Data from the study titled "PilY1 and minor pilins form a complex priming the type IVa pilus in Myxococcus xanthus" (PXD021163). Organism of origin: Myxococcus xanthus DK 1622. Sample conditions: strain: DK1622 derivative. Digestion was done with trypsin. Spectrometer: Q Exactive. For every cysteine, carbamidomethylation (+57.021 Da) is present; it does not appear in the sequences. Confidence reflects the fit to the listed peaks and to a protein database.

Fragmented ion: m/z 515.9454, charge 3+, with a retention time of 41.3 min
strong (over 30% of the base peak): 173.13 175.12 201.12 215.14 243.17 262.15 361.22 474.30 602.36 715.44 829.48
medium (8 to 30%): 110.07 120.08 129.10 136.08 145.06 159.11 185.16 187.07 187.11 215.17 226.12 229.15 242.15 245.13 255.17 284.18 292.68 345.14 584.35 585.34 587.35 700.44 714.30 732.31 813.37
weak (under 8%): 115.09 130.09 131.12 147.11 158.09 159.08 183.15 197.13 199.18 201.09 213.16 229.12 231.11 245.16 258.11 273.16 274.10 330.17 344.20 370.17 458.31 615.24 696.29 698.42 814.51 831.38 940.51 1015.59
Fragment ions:
175.12,y1 +R
262.15,y2 +S
361.22,y3 +V
474.30,y4 +L
602.36,y5 +Q
715.44,y6 +L
814.51,y7 +V
1015.59,y10 +GGS
187.11,b2 +VS
732.31,b9
831.38,b10 +V
158.09,y1-NH3
245.13,y2-NH3
344.20,y3-NH3
584.35,y5-H2O
585.34,y5-NH3
292.68,y5-H2O++
698.42,y6-NH3
226.12,b3-H2O
714.30,b9-H2O
813.37,b10-H2O
159.11,a2
145.06,internal SG
159.08,internal AS
185.16,internal VL-CO
187.07,internal GE
201.09,internal EA
213.16,internal VL
242.15,internal LQ
258.11,internal GEA
274.10,internal SGE
345.14,internal SGEA
Assignment: VSGEASGGSVLQLVSR (very high)
Molecular formula: C64H112N20O24
Precursor error: -0.9 ppm
Matched intensity: 54%
Backbone bonds with an ion: 9 of 15
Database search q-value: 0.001
Precursor neutral mass: 1544.814 Da